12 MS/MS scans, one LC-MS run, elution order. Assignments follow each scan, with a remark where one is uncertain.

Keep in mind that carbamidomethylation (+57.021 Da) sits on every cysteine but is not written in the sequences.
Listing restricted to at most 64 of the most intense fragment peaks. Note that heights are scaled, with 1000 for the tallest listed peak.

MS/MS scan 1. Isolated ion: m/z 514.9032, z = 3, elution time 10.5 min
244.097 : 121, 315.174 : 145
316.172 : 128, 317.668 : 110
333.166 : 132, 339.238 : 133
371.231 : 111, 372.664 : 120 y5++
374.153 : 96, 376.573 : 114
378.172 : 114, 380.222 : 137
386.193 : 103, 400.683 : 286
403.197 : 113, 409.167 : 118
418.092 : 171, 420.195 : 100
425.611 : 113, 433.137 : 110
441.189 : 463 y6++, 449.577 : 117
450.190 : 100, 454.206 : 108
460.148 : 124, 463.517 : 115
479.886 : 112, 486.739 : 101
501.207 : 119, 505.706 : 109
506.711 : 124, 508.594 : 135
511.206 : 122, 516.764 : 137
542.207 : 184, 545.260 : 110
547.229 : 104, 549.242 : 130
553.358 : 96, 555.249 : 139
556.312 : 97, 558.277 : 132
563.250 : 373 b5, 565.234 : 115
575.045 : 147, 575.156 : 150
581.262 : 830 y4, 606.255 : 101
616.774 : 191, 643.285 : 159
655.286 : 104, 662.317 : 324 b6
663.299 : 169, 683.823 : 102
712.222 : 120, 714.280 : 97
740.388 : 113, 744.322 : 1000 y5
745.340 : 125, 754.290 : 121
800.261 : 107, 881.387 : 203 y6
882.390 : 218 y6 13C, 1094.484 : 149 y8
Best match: DIT[Dehydrated]HNVHYENYR
Conf.: less likely
Could also be: D[Dehydrated]ITHNVHYENYR (less likely)
Too few site-determining ions to place the modification firmly.

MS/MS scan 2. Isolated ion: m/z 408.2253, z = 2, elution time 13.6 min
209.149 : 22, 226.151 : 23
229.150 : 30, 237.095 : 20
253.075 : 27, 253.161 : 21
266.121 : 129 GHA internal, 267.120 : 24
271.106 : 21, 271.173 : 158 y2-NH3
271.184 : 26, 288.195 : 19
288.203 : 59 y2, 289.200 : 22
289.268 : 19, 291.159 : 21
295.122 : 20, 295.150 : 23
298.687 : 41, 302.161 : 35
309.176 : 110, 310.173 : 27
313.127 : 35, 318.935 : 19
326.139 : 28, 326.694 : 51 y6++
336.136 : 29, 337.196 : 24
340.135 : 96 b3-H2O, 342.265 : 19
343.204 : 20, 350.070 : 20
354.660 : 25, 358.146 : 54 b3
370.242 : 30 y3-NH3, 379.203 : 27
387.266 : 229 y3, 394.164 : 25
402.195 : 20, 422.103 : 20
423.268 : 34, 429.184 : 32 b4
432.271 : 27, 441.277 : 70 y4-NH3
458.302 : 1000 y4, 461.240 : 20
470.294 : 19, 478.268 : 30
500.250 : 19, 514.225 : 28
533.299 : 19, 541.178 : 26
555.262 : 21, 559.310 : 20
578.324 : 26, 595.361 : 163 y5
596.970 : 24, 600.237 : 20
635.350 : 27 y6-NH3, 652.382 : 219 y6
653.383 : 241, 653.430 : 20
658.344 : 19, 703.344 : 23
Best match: YGHAVLR
Conf.: almost certain
Molecular formula: C37H58N12O9 | Calculated mass: 814.4450 Da

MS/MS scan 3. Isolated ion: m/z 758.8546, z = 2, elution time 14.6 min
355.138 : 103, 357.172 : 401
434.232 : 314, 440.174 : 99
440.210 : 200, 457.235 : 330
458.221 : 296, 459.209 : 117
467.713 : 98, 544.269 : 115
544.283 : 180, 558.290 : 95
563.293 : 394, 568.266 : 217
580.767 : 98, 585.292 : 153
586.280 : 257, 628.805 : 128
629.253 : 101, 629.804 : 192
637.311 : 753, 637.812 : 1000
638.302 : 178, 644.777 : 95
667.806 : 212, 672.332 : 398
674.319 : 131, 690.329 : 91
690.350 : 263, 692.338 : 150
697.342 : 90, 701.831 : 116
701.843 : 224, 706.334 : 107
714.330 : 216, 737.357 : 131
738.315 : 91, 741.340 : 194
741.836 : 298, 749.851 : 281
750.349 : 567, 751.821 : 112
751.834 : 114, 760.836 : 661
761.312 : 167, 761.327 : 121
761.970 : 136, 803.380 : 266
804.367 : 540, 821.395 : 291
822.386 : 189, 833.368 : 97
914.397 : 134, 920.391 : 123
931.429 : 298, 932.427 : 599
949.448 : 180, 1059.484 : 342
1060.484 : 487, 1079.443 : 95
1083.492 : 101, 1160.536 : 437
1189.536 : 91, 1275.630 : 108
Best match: no peptide assigned

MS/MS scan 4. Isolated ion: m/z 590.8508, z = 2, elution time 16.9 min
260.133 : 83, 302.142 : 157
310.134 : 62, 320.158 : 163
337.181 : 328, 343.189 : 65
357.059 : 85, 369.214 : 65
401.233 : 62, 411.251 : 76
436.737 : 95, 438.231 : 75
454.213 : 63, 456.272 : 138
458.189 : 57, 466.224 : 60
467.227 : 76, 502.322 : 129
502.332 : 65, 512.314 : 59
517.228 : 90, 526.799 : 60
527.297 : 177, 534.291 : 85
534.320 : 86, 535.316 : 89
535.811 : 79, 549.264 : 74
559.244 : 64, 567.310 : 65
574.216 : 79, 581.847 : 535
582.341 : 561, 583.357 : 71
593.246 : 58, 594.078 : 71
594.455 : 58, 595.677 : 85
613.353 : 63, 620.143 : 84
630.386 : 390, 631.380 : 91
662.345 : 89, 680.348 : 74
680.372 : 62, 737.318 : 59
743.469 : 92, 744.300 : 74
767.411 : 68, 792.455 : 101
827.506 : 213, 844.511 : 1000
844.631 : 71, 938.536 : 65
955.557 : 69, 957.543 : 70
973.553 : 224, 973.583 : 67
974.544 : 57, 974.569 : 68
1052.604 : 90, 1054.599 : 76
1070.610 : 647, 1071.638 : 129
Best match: unassigned

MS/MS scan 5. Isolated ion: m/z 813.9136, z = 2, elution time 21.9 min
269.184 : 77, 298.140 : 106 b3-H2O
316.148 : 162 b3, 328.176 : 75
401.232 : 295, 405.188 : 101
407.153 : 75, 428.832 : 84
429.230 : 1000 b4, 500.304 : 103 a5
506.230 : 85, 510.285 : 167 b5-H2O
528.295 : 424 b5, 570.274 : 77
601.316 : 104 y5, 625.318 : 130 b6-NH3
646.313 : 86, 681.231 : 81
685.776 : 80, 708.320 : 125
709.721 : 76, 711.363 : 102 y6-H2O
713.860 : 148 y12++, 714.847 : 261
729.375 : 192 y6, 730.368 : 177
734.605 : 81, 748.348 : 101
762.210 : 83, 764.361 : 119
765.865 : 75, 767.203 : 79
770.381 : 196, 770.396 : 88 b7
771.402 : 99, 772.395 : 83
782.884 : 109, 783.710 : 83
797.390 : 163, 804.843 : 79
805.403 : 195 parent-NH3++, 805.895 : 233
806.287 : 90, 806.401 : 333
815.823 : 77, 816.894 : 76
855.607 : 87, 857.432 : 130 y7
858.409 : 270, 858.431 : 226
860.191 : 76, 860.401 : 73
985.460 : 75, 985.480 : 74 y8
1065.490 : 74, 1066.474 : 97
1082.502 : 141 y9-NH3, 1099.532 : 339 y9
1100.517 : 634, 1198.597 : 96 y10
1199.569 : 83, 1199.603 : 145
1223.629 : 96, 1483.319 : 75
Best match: VTDLVNQQQT[Dehydrated]LEEK
Conf.: more likely than not
Could also be: VTDLVNQQQTLE[Dehydrated]EK (less likely); VTDLVNQQQTLEE[Dehydrated]K (less likely)
Too few site-determining ions to place the modification firmly.

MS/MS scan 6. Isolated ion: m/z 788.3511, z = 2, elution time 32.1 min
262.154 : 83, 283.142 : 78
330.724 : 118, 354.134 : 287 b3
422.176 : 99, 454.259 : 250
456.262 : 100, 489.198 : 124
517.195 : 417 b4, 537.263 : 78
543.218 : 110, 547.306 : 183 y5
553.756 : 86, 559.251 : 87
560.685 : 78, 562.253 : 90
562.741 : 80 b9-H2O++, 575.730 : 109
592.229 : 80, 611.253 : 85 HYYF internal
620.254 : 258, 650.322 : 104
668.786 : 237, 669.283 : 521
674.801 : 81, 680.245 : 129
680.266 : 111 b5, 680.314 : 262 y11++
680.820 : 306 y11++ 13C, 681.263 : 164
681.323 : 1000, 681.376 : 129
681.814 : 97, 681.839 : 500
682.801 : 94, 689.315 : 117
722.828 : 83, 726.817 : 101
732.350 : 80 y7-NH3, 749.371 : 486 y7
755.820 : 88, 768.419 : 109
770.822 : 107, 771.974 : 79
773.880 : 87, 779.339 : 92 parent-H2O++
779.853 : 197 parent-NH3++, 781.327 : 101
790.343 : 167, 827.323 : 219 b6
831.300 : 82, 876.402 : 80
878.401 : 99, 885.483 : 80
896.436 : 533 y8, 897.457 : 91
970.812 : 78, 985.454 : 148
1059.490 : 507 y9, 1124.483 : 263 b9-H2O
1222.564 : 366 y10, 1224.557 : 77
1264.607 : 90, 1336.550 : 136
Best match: TDHYYFSDLTTGR
Conf.: highly likely
Molecular formula: C70H98N18O24 | Calculated mass: 1574.7001 Da

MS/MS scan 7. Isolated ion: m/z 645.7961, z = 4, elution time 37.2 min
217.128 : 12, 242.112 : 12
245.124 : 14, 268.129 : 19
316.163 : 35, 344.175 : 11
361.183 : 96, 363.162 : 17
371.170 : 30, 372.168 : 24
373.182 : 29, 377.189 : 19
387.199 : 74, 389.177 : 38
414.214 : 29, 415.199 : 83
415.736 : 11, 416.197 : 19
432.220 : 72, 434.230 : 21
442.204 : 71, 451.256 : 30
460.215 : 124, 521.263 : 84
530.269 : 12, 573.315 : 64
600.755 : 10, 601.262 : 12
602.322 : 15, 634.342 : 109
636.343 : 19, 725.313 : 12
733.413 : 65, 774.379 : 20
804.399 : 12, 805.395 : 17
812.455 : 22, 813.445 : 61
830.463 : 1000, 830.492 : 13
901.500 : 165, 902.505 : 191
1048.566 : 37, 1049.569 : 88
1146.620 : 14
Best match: unknown

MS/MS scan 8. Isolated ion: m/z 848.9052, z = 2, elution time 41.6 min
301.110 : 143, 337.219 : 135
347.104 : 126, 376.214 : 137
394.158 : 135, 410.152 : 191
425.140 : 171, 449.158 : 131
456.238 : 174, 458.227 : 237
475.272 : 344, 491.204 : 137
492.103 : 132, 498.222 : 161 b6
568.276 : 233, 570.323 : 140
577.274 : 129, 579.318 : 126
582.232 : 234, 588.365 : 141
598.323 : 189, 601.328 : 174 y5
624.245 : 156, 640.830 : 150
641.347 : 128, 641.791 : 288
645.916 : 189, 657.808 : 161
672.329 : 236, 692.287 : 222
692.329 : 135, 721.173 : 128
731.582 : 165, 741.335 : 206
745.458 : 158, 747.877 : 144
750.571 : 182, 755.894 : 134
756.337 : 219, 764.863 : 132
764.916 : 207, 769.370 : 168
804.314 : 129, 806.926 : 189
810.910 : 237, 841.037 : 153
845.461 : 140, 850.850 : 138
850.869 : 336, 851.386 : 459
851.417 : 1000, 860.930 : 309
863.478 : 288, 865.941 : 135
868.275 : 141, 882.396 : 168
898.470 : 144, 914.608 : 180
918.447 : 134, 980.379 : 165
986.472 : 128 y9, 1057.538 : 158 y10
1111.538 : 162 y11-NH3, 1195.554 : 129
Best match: SQPGGAAAAGAEQPLSER
Conf.: about even

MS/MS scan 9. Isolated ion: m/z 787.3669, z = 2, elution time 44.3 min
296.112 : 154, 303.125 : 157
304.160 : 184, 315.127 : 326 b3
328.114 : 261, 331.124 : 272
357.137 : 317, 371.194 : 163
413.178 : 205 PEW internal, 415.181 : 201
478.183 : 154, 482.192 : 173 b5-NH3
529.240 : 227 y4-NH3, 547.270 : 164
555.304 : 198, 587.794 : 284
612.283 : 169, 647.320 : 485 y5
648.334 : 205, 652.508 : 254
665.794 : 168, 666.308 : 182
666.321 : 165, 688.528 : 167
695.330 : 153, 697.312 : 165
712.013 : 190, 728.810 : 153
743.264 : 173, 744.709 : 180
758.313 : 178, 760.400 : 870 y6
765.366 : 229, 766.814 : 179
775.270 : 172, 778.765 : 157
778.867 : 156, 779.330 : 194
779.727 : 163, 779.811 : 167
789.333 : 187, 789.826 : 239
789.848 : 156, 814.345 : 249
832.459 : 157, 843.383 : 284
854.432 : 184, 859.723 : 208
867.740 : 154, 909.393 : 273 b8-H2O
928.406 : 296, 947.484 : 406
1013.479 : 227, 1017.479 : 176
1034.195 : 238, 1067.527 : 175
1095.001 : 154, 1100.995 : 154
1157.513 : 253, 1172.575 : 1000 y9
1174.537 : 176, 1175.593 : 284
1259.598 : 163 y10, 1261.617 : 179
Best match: GQESPEWITQGWR
Conf.: more likely than not

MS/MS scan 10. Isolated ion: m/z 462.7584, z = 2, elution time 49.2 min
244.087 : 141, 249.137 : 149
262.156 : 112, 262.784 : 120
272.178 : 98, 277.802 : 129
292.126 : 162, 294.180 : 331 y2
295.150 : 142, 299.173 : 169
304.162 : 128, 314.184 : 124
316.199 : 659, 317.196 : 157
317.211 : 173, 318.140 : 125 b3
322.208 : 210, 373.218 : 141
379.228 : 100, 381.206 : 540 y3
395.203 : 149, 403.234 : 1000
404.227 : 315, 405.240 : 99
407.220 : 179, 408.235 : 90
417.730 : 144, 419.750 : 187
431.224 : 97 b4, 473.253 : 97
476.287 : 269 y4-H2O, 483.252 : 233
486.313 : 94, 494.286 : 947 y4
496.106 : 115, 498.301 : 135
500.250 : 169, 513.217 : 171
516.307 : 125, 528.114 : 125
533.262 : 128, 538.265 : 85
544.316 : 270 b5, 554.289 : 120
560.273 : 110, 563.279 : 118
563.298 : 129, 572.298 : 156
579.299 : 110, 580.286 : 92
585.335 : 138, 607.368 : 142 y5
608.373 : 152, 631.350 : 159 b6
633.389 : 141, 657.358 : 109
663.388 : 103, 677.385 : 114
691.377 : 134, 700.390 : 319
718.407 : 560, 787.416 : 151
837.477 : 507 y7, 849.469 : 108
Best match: SFT[Dehydrated]LISFK
Conf.: more likely than not
Could also be: S[Dehydrated]FTLISFK (less likely)
Too few site-determining ions to place the modification firmly.

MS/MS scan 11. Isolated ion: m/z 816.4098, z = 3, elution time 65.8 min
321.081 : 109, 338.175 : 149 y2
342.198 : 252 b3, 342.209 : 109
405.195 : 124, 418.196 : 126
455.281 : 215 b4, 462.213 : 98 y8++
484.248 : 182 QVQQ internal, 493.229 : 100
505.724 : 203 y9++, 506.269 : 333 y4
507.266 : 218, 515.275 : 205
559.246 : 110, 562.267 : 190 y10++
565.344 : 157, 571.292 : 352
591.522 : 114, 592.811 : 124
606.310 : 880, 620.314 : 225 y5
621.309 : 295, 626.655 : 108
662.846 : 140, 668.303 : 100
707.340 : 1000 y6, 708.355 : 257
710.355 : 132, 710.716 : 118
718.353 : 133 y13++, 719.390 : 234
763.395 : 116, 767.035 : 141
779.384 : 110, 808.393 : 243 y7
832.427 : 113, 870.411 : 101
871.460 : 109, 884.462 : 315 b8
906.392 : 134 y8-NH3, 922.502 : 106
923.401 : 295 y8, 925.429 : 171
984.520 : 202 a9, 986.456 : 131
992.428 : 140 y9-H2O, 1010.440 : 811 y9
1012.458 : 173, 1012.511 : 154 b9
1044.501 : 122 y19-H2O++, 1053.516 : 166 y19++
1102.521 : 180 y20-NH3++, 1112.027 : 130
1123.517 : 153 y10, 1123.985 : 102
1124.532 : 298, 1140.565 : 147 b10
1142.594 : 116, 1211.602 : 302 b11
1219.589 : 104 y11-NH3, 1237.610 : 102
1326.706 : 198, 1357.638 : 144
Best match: ILDIN[Deamidated]SQVQQALLSDTSNPAYR
Conf.: more likely than not
Could also be: ILDINSQ[Deamidated]VQQALLSDTSNPAYR (less likely)
Too few site-determining ions to place the modification firmly.

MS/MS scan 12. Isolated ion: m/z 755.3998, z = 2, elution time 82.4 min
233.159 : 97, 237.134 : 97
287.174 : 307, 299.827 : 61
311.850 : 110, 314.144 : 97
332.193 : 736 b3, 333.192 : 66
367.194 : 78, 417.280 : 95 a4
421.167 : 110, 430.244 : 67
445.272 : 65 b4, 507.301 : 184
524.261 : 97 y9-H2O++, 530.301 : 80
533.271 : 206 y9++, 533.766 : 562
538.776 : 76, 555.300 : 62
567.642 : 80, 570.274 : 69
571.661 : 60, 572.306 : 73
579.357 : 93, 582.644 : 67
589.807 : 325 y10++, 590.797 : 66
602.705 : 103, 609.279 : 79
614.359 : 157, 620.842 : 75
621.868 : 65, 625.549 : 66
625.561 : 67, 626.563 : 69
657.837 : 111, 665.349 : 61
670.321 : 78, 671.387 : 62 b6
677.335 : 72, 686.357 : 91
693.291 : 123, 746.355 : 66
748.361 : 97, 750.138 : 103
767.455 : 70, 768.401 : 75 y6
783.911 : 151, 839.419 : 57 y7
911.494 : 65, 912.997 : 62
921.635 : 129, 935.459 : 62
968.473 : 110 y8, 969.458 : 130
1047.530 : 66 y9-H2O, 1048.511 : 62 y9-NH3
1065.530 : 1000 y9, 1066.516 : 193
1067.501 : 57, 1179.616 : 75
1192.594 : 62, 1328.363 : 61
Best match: LAFLPEAFDFIAR
Conf.: more likely than not

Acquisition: Recorded for this sample: organism: Macaca fascicularis; material: sperm. Digestion of the proteins employed trypsin. Acquired on timsTOF Pro.